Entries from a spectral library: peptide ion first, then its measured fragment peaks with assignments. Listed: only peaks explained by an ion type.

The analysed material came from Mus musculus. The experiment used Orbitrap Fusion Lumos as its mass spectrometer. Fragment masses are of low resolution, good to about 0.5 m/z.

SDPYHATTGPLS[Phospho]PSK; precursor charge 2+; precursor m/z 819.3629
    129.11 21 = y1-H2O
    147.08 29 = y1
    175.11 15 = a2
    185.11 12 = b2-H2O
    202.98 10 = b2
    300.09 17 = b3
    313.19 13 = y3-H2O
    331.14 52 = y3
    400.19 62 = y4-H3PO4
    435.20 10 = a4 or y9-H3PO4++
    463.30 10 = b4
    539.48 97 = y11-H3PO4++
    572.32 29 = a5
    600.23 32 = b5
    601.19 12 = b5 isotope
    610.33 46 = y6-H3PO4
    653.37 13 = b6-H2O
    667.42 52 = y7-H3PO4
    668.37 11 = y7-H3PO4 isotope
    669.55 62 = y13-H3PO4++ or y12++
    671.34 30 = b6
    765.41 13 = y7
    768.39 28 = y8-H3PO4
    769.41 12 = y8-H3PO4 isotope
    770.36 31 = parent-H3PO4++
    772.33 12 = b7
    869.49 74 = y9-H3PO4
    870.41 19 = y9-H3PO4 isotope
    930.42 16 = b9
    940.51 100 = y10-H3PO4
    941.44 34 = y10-H3PO4 isotope
    967.43 12 = y9
    1038.51 14 = y10
    1077.57 51 = y11-H3PO4
    1078.58 17 = y11-H3PO4 isotope
    1209.58 14 = b12-H3PO4
    1240.61 10 = y12-H3PO4
Certainty: very high

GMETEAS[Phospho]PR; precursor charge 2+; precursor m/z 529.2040
    160.96 60 = a2
    175.09 55 = y1
    189.11 32 = b2
    272.13 71 = y2
    341.15 30 = y3-H3PO4
    412.27 52 = y4-H3PO4
    480.13 100 = parent-H3PO4++
    510.14 18 = y4
    520.42 17 = parent-H2O++
    541.28 18 = y5-H3PO4
    642.39 64 = y6-H3PO4
    771.41 39 = y7-H3PO4
    772.44 14 = y7-H3PO4 isotope
Certainty: high
Close rivals: GMET[Phospho]EASPR [very low]